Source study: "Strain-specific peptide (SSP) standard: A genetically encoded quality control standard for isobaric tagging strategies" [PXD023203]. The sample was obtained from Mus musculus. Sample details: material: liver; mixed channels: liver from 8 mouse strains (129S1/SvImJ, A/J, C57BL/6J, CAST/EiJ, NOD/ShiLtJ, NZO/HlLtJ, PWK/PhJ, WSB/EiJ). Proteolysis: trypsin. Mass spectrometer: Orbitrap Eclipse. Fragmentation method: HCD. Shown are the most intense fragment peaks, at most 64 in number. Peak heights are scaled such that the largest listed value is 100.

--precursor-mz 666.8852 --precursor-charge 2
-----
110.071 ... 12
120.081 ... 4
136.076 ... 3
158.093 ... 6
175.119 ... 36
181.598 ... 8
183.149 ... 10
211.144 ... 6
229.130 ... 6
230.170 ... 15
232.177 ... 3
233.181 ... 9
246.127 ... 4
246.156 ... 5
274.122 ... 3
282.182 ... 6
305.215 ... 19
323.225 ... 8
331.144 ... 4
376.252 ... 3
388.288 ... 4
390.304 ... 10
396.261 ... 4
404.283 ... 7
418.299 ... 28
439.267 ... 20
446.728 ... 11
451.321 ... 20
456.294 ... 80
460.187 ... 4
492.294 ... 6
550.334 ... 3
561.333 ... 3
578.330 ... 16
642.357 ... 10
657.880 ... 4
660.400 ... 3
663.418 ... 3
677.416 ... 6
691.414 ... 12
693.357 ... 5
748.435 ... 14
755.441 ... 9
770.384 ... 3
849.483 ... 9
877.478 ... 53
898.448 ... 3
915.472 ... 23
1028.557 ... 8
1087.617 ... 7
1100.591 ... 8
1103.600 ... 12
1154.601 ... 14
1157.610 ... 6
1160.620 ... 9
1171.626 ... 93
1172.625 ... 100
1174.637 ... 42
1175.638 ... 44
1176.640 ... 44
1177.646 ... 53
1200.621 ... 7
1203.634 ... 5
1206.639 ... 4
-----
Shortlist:
1. (+304.21)-LC(+57.02)LGEPLAR, confident, 99%
Modified residues: a TMTpro tag on the N-terminus and carbamidomethylation on C2
Precursor error: +0.2 ppm
Matched intensity: 39%
Backbone bonds with an ion: 7 of 8
Taxon: Mus musculus
Residues the ladder does not order: P6-L7
Fragment matches: y1-NH3 158.09; y1 175.12; y2-NH3 229.13; y2 246.16; internal PLA 282.18; tag ion 305.22; internal C(+57.02)LG 331.14; a1 390.30; b1 418.30; y4-NH3 439.27; y4 456.29; internal C(+57.02)LGE 460.19; a2 550.33; b2 578.33; y6 642.36; parent-H2O(2+) 657.88; a3 663.42; b3 691.41; b4 748.44; y7 755.44; a5 849.48; b5 877.48; y8-NH3 898.45; y8 915.47; b7 1087.62